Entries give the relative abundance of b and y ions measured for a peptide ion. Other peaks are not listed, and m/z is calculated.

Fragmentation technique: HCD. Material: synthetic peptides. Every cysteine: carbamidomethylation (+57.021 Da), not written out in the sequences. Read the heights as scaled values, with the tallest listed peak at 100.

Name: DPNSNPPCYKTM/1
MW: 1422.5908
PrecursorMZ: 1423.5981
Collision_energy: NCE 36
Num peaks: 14
213.087 1 b2
379.201 2 y3
414.162 2 b4
528.205 6 b5
542.264 2 y4
625.258 4 b6
702.295 3 y5
799.348 10 y6
882.341 1 b8
896.400 100 y7
1010.443 3 y8
1045.404 2 b9
1097.475 2 y9
1308.571 7 y11

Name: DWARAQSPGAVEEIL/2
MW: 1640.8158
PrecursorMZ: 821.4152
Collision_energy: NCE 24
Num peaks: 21
132.102 7 y1
245.186 26 y2
302.114 8 b2
374.229 6 y3
503.271 7 y4
520.749 18 b10++
529.252 8 b4
570.283 34 b11++
600.289 6 b5
602.340 4 y5
634.805 44 b12++
699.326 100 b13++
728.347 39 b6
755.868 42 b14++
815.379 63 b7
827.451 27 y8
914.483 10 y9
1040.491 29 b10
1139.559 35 b11
1268.602 9 b12
1397.644 17 b13

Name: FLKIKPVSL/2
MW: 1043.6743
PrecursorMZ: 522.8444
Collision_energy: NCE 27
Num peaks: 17
132.102 10 y1
219.134 41 y2
261.160 33 b2
389.255 9 b3
392.768 79 y7++
413.781 15 b7++
415.255 33 y4
449.310 22 y8++
457.297 19 b8++
502.339 22 b4
543.350 28 y5
630.434 10 b5
656.434 55 y6
784.529 100 y7
826.555 39 b7
897.613 7 y8
913.587 4 b8

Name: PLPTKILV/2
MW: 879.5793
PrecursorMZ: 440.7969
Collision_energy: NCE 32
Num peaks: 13
118.086 11 y1
211.144 74 b2
231.170 9 y2
308.197 1 b3
325.715 3 b6++
335.729 51 y6++
382.257 2 b7++
472.349 21 y4
537.340 3 b5
573.397 15 y5
650.424 5 b6
670.450 100 y6
783.534 7 y7

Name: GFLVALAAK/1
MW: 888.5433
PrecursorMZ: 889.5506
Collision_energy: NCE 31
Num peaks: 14
147.113 11 y1
205.097 14 b2
218.150 16 y2
289.187 51 y3
318.181 91 b3
402.271 56 y4
417.250 37 b4
473.308 61 y5
488.287 100 b5
572.377 22 y6
601.371 42 b6
672.408 38 b7
685.461 9 y7
743.445 14 b8

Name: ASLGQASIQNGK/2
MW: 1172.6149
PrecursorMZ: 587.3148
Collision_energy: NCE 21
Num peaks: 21
159.076 12 b2
204.134 19 y2
272.160 6 b3
318.177 31 y3
329.182 25 b4
423.227 6 y8++
446.236 31 y4
451.738 12 y9++
457.241 38 b5
508.280 100 y10++
528.278 31 b6
551.796 12 y11++
559.320 25 y5
615.310 6 b7
646.352 88 y6
717.389 100 y7
728.394 6 b8
845.448 38 y8
856.452 12 b9
902.469 88 y9
1015.553 6 y10

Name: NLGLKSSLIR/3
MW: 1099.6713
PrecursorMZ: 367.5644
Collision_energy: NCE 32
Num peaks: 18
175.119 42 y1
201.147 6 y3++
228.134 6 b2
244.663 2 y4++
285.156 2 b3
288.203 62 y2
352.227 17 y6++
398.240 1 b4
401.287 26 y3
408.769 3 y7++
437.279 13 y8++
488.319 36 y4
493.821 2 y9++
575.351 100 y5
700.399 1 b7
703.446 35 y6
816.530 2 y7
873.552 1 y8

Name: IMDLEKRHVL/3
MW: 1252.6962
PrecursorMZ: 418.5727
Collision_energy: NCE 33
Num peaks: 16
132.102 10 y1
231.170 13 y2
245.132 3 b2
326.716 15 y5++
360.159 19 b3
368.229 44 y3
391.238 25 y6++
447.780 51 y7++
505.293 78 y8++
524.330 27 y4
561.808 6 b9++
570.813 100 y9++
652.425 71 y5
781.468 78 y6
894.552 30 y7
1009.579 34 y8

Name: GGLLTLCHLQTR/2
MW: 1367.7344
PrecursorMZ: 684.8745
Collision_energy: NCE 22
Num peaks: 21
175.119 32 y1
228.134 35 b3
276.167 29 y2
341.218 19 b4
404.225 33 y3
442.266 29 b5
464.245 9 y7++
514.769 85 y8++
517.309 24 y4
555.350 17 b6
571.311 50 y9++
627.853 25 y10++
654.368 56 y5
715.381 13 b7
814.399 100 y6
852.440 13 b8
927.483 53 y7
965.524 34 b9
1028.531 91 y8
1093.582 16 b10
1141.615 14 y9

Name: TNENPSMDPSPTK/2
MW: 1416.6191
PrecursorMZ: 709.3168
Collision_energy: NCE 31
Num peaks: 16
147.113 3 y1
216.098 41 b2
248.160 2 y2
345.140 20 b3
345.213 20 y3
432.245 3 y4
459.183 11 b4
480.229 11 y9++
529.298 67 y5
537.250 2 y10++
644.325 10 y6
775.365 7 y7
862.398 12 y8
959.450 100 y9
1073.493 23 y10
1202.536 13 y11

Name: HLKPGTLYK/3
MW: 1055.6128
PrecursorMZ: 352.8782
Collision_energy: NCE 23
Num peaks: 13
147.113 100 y1
251.150 75 b2
310.176 50 y2
339.695 62 y6++
374.229 62 b7++
379.245 38 b3
423.260 25 y3
455.761 88 b8++
460.284 12 y8++
524.308 25 y4
581.329 38 y5
678.382 88 y6
747.451 38 b7

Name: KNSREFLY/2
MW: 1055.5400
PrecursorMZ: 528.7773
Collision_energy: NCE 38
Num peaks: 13
182.081 74 y1
243.145 2 b2
295.165 6 y2
308.164 7 b5++
381.698 16 b6++
438.240 11 b7++
486.278 6 b4
615.321 12 b5
727.377 9 y5
762.389 32 b6
814.409 38 y6
875.473 16 b7
928.452 100 y7

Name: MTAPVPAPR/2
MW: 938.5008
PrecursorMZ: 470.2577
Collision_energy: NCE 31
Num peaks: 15
175.119 1 y1
220.634 9 y4++
233.095 12 b2
270.169 1 y5++
272.172 3 y2
304.133 2 b3
318.695 11 y6++
343.209 2 y3
354.214 3 y7++
401.185 1 b4
440.262 100 y4
539.330 10 y5
636.383 90 y6
707.420 31 y7
808.468 14 y8